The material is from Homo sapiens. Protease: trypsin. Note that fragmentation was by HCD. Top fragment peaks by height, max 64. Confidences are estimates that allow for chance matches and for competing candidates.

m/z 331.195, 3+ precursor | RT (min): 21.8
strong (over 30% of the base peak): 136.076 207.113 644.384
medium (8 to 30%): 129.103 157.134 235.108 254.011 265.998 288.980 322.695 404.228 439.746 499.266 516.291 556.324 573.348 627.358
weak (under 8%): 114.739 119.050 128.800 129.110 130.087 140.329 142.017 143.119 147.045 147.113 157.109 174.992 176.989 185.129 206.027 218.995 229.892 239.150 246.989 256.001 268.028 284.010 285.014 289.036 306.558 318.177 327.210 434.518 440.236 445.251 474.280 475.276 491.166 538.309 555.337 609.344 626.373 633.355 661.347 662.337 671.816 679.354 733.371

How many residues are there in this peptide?
It contains 9 residues.

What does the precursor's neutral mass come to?
With 1.00728 as the proton mass, (m/z − 1.00728) × 3 = 990.563 Da.

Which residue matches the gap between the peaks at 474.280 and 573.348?
Taking the difference yields 99.068, in agreement with valine (V), residue mass 99.068.

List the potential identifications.
LAYAVRGNK (prob. 0.99)

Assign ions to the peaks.
129.103	y1-H2O
130.087	y1-NH3
136.076	immonium Y
147.113	y1
157.134	a2
185.129	b2
207.113	int(AY-CO)
235.108	int(AY)
318.177	y3
322.695	y6++
404.228	y7++
439.746	y8++
474.280	y4
556.324	y5-NH3
573.348	y5
627.358	y6-NH3
644.384	y6

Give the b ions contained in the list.
b2.

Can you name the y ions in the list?
y1, y3, y4, y5, y6, y7 and y8.

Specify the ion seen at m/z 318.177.
m/z 318.177 is due to y3, that is, the last 3 residues (GNK), charge 1+.

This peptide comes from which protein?
ATP-dependent RNA helicase DDX19A (DDX19A, Q9NUU7), residues 193 to 201; number of other genes with the same peptide: 1.